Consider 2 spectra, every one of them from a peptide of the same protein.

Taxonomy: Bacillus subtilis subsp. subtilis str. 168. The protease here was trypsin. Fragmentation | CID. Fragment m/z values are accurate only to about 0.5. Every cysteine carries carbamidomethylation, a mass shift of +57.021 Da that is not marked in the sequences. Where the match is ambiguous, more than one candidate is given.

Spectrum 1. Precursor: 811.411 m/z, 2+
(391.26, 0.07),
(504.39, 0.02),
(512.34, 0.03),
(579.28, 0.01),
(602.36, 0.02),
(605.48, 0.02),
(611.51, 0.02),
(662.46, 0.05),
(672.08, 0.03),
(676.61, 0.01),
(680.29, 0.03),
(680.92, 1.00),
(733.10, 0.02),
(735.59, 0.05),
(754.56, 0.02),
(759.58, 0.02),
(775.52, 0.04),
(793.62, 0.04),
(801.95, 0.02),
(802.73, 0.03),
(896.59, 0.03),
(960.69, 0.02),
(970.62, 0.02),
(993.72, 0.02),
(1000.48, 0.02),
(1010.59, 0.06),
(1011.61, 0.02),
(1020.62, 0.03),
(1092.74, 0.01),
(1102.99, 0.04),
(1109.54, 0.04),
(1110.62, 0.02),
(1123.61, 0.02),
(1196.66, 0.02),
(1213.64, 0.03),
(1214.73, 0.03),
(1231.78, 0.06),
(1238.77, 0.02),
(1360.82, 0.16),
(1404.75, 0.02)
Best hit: NFPGWNMIGTIPFK
Confidence in the match: 99%
Identified fragments: 391.26 y(3), 504.39 y(4), 605.48 y(5), 662.46 y(6), 775.52 y(7), 1020.62 y(9), 1360.82 y(12), 680.92 y(12)(2+), 754.56 y(13)(2+), 602.36 b(5), 1231.78 b(11), 1000.48 b(9)-NH3, 1213.64 b(11)-H2O, 1214.73 b(11)-NH3

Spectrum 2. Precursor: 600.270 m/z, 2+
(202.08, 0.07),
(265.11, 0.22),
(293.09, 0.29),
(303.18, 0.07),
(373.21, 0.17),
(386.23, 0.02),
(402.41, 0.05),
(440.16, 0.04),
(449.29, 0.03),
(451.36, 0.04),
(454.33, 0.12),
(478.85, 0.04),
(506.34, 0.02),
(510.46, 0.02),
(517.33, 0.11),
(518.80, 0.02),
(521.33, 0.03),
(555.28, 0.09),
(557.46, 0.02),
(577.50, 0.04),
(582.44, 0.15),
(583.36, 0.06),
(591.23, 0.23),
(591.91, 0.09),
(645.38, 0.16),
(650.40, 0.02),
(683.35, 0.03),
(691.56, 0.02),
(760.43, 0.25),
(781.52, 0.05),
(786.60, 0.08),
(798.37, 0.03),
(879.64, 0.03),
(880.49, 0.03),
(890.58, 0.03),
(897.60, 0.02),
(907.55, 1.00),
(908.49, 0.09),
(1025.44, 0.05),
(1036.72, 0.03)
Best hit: YEFDQDVQR
Confidence in the match: 99%
Identified fragments: 303.18 y(2), 402.41 y(3), 517.33 y(4), 645.38 y(5), 760.43 y(6), 907.55 y(7), 454.33 y(7)(2+), 518.80 y(8)(2+), 293.09 b(2), 440.16 b(3), 555.28 b(4), 683.35 b(5), 798.37 b(6), 1025.44 b(8), 880.49 b(7)-NH3, 265.11 a(2), 591.23 prec-H2O(2+), 908.49 y(7) 13C

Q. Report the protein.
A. Protein RocB (rocB, P39635).

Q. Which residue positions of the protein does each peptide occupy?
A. YEFDQDVQR (121-129), NFPGWNMIGTIPFK (490-503).

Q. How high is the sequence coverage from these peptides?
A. 4%, that is 23 of 566 residues.